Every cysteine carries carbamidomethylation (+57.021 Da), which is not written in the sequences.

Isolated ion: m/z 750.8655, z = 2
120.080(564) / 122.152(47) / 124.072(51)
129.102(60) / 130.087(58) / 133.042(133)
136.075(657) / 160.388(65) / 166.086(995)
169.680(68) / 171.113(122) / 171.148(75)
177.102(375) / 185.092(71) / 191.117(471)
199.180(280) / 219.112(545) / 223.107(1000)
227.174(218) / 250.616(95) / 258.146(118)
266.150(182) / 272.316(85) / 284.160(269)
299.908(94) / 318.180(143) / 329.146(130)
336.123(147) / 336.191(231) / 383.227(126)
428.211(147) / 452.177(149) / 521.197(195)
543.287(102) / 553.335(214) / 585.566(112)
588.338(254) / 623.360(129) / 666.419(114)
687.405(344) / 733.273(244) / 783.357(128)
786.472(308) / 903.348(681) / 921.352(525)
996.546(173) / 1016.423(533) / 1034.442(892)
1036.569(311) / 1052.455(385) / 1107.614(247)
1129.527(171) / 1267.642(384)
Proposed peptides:
1) DGYGQTESTLLIGF (prob. 90%)
Modified residues: none
Chemical formula: C67H101N15O24
Calculated mass: 1499.7144 Da
Residues whose order the peaks leave open: D1-Q5, T6-L10
Annotation: {"y(1)": 166.09, "y(2)": 223.11, "y(3)": 336.19, "b(5)": 521.20, "b(10)": 1052.46, "y(3)-H2O": 318.18, "b(7)-H2O": 733.27, "b(9)-H2O": 921.35, "b(10)-H2O": 1034.44, "int IG": 171.11, "int LL-CO": 199.18, "int LL": 227.17, "immonium F": 120.08, "immonium Y": 136.08}

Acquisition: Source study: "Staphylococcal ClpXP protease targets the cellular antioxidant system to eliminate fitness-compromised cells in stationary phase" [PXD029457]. Organism(s): Staphylococcus aureus. Proteins were digested with trypsin. The spectra were recorded on Orbitrap Fusion Lumos.